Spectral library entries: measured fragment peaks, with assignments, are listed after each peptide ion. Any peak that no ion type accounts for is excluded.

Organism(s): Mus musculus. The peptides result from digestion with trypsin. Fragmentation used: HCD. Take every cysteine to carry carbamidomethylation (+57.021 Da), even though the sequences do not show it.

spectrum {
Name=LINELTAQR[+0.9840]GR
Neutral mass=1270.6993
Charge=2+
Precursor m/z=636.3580
peak       m/z (Th)   Abund      ion
-------------------------------------------
1          101.071    39         imm(Q)
2          102.055    38         imm(E)
3          155.081    42         TA-H2O internal
4          158.092    27         y1-NH3
5          173.092    43         TA internal
6          175.119    122        y1
7          197.128    13         LT-H2O internal
8          199.180    999        a2
9          215.139    41         LT internal
10         216.098    126        NE-CO internal
11         226.082    160        NE-H2O internal
12         227.175    345        b2
13         228.133    68         IN internal
14         232.140    175        y2
15         243.134    15         EL internal
16         244.092    389        NE internal
17         339.166    67         INE-H2O internal
18         341.218    186        b3
19         357.176    324        INE internal
20         372.198    15         y3-NH3
21         389.225    84         y3
22         442.265    50         a4
23         453.235    42         b4-NH3
24         458.224    37         NELT internal
25         470.260    163        b4
26         500.258    45         y4-NH3
27         517.284    148        y4
28         571.294    67         y5-NH3
29         588.320    322        y5
30         672.341    133        y6-NH3
31         689.368    719        y6
32         784.441    14         y7-H2O
33         785.424    81         y7-NH3
34         802.452    399        y7
35         913.476    15         y8-H2O
36         914.465    46         y8-NH3
37         931.495    139        y8
38         1027.529   27         y9-H2O
39         1028.510   186        y9-NH3
40         1045.538   426        y9
}
ID confidence: highly likely

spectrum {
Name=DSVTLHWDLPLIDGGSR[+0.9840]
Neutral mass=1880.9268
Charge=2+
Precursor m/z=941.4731
peak       m/z (Th)   Abund      ion
-------------------------------------------
1          110.072    438        imm(H)
2          159.076    524        y1-NH3
3          159.091    274        imm(W)
4          176.103    423        y1
5          202.082    60         GGS internal
6          230.077    164        DGG internal
7          246.108    512        y2-NH3
8          263.135    329        y2
9          286.139    87         IDG internal
10         303.130    141        y3-NH3
11         317.109    216        DGGS internal
12         324.228    63         LPL internal
13         326.170    57         DLP internal
14         359.168    120        y4-H2O
15         377.178    134        y4
16         385.172    118        b4-H2O
17         439.255    166        DLPL internal
18         475.177    153        y5-NH3
19         492.204    124        y5
20         498.256    122        b5-H2O
21         552.256    218        LHWD internal
22         582.789    165        b10^2
23         625.329    195        a6
24         653.324    549        b6
25         798.397    167        y8-NH3
26         815.425    142        y8
27         839.403    246        b7
28         936.421    106        b8-H2O
29         954.429    688        b8
30         1039.518   144        a9
31         1049.503   112        b9-H2O
32         1067.512   999        b9
33         1164.564   115        b10
34         1277.649   387        b11
35         1390.742   150        b12
36         1505.759   122        b13
}
ID confidence: highly likely

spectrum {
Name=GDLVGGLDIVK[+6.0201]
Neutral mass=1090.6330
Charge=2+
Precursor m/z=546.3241
peak       m/z (Th)   Abund      ion
-------------------------------------------
1          135.122    306        y1-H2O
2          136.106    103        y1-NH3
3          153.133    253        y1
4          173.055    121        b2
5          252.200    208        y2
6          258.144    118        a3
7          286.139    733        b3
8          365.285    118        y3
9          424.218    78         b5-H2O
10         442.231    152        b5
11         650.416    142        y6
12         707.438    999        y7
13         806.506    323        y8
}
ID confidence: almost certain

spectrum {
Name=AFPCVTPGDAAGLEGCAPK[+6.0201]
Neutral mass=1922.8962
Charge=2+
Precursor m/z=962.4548
peak       m/z (Th)   Abund      ion
-------------------------------------------
1          102.055    60         imm(E)
2          120.081    289        imm(F)
3          133.043    65         imm(C(cam))
4          135.122    162        y1-H2O
5          153.133    55         y1
6          191.118    107        a2
7          219.112    57         b2
8          250.185    168        y2
9          258.107    54         DAA internal
10         321.222    59         y3
11         357.158    596        PCV internal
12         361.153    58         CVT internal
13         371.155    59         TPGD internal
14         458.207    362        PCVT internal
15         538.275    181        y5
16         624.802    54         y13^2
17         667.317    60         y6
18         837.425    113        y8
19         853.400    203        y17^2
20         908.452    68         y9
21         979.496    213        y10
22         1151.541   83         y12
23         1248.597   999        y13
24         1349.640   285        y14
25         1448.720   127        y15
}
ID confidence: almost certain

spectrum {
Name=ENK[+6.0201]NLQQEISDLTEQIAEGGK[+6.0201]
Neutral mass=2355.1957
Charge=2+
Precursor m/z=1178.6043
peak       m/z (Th)   Abund      ion
-------------------------------------------
1          101.071    94         imm(Q)
2          135.122    693        y1-H2O
3          136.106    79         y1-NH3
4          153.133    144        y1
5          192.144    52         y2-H2O
6          200.139    77         NL-CO internal
7          201.123    45         IS internal
8          210.154    108        y2
9          226.082    90         b2-H2O
10         228.134    85         NL internal
11         240.098    70         QE-H2O internal
12         242.149    60         LQ internal
13         244.092    76         b2
14         249.165    100        y3-H2O
15         258.108    111        QE internal
16         267.175    777        y3
17         313.187    55         QIA internal
18         315.129    54         AEGG internal
19         356.193    71         NLQ internal
20         359.155    60         TEQ internal
21         360.196    171        b3-H2O
22         378.207    230        b3
23         396.218    430        y4
24         449.244    48         y5-H2O
25         467.255    999        y5
26         472.240    49         LTEQ internal
27         474.239    243        b4-H2O
28         475.222    150        b4-NH3
29         492.250    246        b4
30         577.340    49         a5
31         580.339    358        y6
32         587.323    174        b5-H2O
33         588.306    83         b5-NH3
34         605.334    192        b5
35         691.372    121        y7-NH3
36         708.398    196        y7
37         715.382    78         b6-H2O
38         716.368    115        b6-NH3
39         733.393    131        b6
40         837.441    162        y8
41         843.447    51         b7-H2O
42         844.430    56         b7-NH3
43         861.453    64         b7
44         938.489    240        y9
45         972.486    73         b8-H2O
46         973.468    76         b8-NH3
47         990.491    68         b8
48         1051.572   243        y10
49         1057.060   88         y19^2
50         1057.564   126        y19^2 isotope
51         1065.034   76         b19-H2O^2
52         1085.563   67         b9-H2O
53         1086.558   100        b9-NH3
54         1103.583   68         b9
55         1166.603   106        y11
56         1169.601   151        precursor-H2O^2
57         1170.099   363        precursor-NH3^2
58         1253.630   397        y12
59         1305.643   59         b11
60         1366.712   188        y13
61         1495.757   178        y14
62         1606.789   84         y15-NH3
63         1623.810   131        y15
64         1734.854   83         y16-NH3
}
ID confidence: almost certain

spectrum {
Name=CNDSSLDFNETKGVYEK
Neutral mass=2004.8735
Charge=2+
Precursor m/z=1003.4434
peak       m/z (Th)   Abund      ion
-------------------------------------------
1          120.081    152        imm(F)
2          129.102    527        y1-H2O
3          130.086    187        y1-NH3
4          133.043    555        a1
5          136.076    240        imm(Y)
6          147.113    436        y1
7          230.077    87         ND internal
8          230.150    43         TK internal
9          244.093    50         NE internal
10         258.054    342        b2-NH3
11         258.145    373        y2-H2O
12         265.118    113        YE-CO internal
13         275.081    798        b2
14         276.155    303        y2
15         293.113    134        YE internal
16         372.096    127        b3-H2O
17         373.081    322        b3-NH3
18         390.107    999        b3
19         439.218    864        y3
20         448.254    50         KGVY internal
21         449.144    46         a4
22         459.128    141        b4-H2O
23         460.109    195        b4-NH3
24         477.139    281        b4
25         538.286    134        y4
26         546.160    232        b5-H2O
27         564.170    84         b5
28         577.298    52         y5-H2O
29         595.308    809        y5
30         659.245    50         b6-H2O
31         723.406    282        y6
32         765.377    47         y13^2
33         774.269    83         b7-H2O
34         775.258    109        b7-NH3
35         792.280    142        b7
36         808.894    98         y14^2
37         824.449    346        y7
38         923.428    48         y16^2
39         935.479    44         y8-H2O
40         953.497    188        y8
41         994.436    50         precursor-H2O^2
42         994.931    165        precursor-NH3^2
43         1050.504   48         y9-NH3
44         1067.537   448        y9
45         1214.602   386        y10
46         1311.618   51         y11-H2O
47         1312.607   89         y11-NH3
48         1329.631   464        y11
49         1442.709   212        y12
50         1529.748   178        y13
51         1567.672   86         b14
52         1616.782   50         y14
}
ID confidence: almost certain